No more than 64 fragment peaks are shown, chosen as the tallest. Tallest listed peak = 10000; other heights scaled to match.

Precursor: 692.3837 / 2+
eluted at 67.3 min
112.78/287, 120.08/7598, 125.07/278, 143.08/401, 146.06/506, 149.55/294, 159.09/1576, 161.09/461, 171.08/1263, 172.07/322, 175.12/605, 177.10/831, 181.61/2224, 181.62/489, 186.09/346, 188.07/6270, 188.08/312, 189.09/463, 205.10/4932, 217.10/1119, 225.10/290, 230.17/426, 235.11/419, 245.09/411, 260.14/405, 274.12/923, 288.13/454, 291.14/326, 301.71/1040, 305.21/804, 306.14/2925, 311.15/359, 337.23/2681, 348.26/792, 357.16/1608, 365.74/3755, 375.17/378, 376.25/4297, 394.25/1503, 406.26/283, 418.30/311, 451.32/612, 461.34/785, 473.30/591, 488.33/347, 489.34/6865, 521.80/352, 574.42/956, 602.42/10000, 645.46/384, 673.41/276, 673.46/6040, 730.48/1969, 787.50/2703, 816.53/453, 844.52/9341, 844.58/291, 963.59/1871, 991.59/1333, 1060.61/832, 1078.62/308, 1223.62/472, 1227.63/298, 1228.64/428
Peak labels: y1 +W 205.10; y2 +T 306.14; b1 +(+304.21)-A 376.25; b2 +L 489.34; b3 +L 602.42; b4 +A 673.46; b5 +G 730.48; b6 +G 787.50; b7 +G 844.52; b8 +F 991.59; b9 +S 1078.62; y2-18 288.13; y3-18 375.17; b9-18 1060.61; a1 348.26; a2 461.34; a3 574.42; a4 645.46; a7 816.53; a8 963.59; internal ST-28 161.09; internal ST-18 171.08; internal GGG 172.07; internal AGG 186.09; internal ST 189.09; internal FS-18 217.10; internal FS 235.11; imm F 120.08; imm W 159.09; intact tag 305.21
Candidates:
  (+304.21)-ALLAGGGFSTW (99%)
Chemical formula: C59[13C]7H99N13[15N]2O17
Calculated mass: 1382.7519 Da
Precursor error: +0.7 ppm
Matched intensity: 70%
Backbone bonds with an ion: 10 of 10
Protein: Exostosin-2 (EXT2, Q93063)
Location: 210-220
Taxon: Homo sapiens
Neutral mass: 1382.753 Da
Stretches of unproven order: none

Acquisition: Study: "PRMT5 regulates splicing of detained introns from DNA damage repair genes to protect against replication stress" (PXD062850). The origin of the sample is Homo sapiens. Recorded for this sample: material: Merkel cell carcinoma cells. Digestion protease: trypsin. Which instrument and fragmentation? Orbitrap Eclipse and HCD.